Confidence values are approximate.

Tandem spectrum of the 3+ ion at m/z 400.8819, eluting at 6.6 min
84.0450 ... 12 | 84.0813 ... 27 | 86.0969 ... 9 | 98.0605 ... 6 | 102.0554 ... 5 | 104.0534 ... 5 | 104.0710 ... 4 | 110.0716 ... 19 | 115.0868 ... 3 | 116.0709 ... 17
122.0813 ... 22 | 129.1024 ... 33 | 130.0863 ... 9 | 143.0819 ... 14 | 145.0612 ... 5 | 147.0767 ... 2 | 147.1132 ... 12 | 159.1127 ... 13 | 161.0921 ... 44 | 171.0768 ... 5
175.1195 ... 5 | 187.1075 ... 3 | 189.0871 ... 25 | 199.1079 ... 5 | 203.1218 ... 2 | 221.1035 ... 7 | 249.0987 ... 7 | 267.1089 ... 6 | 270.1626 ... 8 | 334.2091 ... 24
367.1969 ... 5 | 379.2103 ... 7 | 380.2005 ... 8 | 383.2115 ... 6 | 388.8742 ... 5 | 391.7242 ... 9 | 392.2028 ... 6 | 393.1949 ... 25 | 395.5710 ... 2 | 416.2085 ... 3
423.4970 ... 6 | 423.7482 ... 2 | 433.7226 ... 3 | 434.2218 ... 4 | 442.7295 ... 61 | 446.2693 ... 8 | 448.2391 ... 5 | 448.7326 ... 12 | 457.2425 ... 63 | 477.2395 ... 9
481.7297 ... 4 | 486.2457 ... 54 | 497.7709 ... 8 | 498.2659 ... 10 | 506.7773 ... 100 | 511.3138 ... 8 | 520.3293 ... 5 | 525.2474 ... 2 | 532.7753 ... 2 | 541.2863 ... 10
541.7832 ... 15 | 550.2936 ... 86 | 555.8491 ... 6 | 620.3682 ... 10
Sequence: TSVMDRHARK (almost certain, 99%)
Modifications: none
Chemical formula: C48H85N19O15S
Theoretical neutral mass: 1199.6193 Da
Precursor error: +3.8 ppm
Backbone bonds with an ion: 7 of 9
Protein match: REST corepressor 1 (RCOR1, Q9UKL0)
Protein positions: 243-252
Protein's organism: Homo sapiens
Stretches of unproven order: H7-R9
Ions assigned:
y_8++ 506.7773
y_9++ 550.2936
y_7++ 457.2425
a_2+ 161.0921
y_1-H2O+ 129.1024
immonium K-NH3 84.0813
b_2+ 189.0871
y_5++ 334.2091
immonium H 110.0716
y_9-NH3++ 541.7832
SV-CO internal 159.1127
y_1+ 147.1132
y_7-NH3++ 448.7326
y_8-NH3++ 498.2659
y_9-H2O++ 541.2863
y_6++ 391.7242
y_1-NH3+ 130.0863
y_4+ 511.3138
y_8-H2O++ 497.7709
y_6-NH3++ 383.2115
y_9+++ 367.1969
b_2-H2O+ 171.0768
y_7-H2O++ 448.2391
immonium M 104.0534
SV internal 187.1075

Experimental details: Source organism: Homo sapiens. Proteins were digested with trypsin. Precursors were fragmented using HCD.